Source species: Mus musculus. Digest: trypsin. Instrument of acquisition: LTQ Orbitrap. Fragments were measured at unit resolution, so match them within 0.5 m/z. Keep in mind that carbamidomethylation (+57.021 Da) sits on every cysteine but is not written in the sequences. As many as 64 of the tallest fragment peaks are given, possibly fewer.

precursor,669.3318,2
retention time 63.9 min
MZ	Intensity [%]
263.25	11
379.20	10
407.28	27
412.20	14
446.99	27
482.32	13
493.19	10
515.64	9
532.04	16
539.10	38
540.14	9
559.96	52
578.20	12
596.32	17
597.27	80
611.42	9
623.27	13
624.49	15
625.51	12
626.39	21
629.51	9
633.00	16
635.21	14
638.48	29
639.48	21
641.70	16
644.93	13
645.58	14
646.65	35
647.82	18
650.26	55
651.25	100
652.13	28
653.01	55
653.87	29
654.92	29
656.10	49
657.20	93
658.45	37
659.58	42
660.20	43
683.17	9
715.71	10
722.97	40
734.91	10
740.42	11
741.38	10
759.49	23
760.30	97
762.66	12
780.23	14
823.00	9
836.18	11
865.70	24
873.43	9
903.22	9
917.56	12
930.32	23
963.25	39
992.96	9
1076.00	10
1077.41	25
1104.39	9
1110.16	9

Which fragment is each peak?
412.20 [y4], 597.27 [y6 +GQ], 760.30 [y7 +Y], 873.43 [y8 +L], 930.32 [y9 +G], 1077.41 [y10 +F], 539.10 [y10 2+], 578.20 [b5], 446.99 [b4-H2O], 780.23 [b7-H2O], 660.20 [parent-H2O 2+]

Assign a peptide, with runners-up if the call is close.
1) EMFGLYGQTTGK[Label:13C(6)], near certain

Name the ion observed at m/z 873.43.
You are looking at y8 at m/z 873.43, which corresponds to the last 8 residues (LYGQTTGK), charge 1+.

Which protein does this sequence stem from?
Small COPII coat GTPase SAR1B (Sar1b, Q9CQC9), residues 149 to 160.